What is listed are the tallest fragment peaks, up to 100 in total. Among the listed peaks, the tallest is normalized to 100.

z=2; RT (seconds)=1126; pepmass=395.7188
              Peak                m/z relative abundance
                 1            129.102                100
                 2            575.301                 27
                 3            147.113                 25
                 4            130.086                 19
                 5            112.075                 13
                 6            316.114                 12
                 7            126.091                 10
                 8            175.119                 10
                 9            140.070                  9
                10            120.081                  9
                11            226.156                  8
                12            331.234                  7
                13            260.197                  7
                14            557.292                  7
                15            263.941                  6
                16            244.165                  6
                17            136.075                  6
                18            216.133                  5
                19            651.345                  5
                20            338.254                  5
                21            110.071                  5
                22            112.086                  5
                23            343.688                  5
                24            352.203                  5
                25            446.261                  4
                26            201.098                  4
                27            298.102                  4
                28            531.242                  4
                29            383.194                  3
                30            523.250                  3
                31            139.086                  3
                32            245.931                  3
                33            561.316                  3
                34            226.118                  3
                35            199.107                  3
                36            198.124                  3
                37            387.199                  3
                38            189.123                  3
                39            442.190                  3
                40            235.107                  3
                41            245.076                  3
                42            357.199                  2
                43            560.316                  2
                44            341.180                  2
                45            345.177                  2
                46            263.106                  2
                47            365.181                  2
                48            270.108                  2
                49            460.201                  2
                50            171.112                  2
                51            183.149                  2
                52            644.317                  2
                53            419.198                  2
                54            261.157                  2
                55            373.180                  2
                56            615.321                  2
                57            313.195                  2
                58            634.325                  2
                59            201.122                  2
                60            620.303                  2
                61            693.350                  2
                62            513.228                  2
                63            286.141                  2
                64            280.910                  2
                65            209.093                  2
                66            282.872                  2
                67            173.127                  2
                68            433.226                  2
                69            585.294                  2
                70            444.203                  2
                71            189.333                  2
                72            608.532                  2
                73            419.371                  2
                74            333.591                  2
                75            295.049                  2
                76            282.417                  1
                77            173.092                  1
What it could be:
* SKEDALK [firm]
Formula: C33H59N9O13
Calculated mass: 789.4232 Da
Mass error: -0.2 ppm
Matched intensity: 56%
Bond coverage: 6 of 6
Order taken from the database: none
Explained peaks:
ion	m/z
y1-H2O	129.102
y1-NH3	130.086
y1	147.113
b2-H2O	198.124
b2-NH3	199.107
b2	216.133
y2	260.197
int. EDA-H2O	298.102
int. EDA	316.114
y3	331.234
y6-NH3++	343.688
b3	345.177
y6++	352.203
b4-H2O	442.190
y4	446.261
b4	460.201
b5-H2O	513.228
b5	531.242
y5-H2O	557.292
y5	575.301
b6	644.317

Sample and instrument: Recorded for this sample: run type: standard. MS2 fragmentation method: HCD. No biological sample was used; the peptides were synthesised.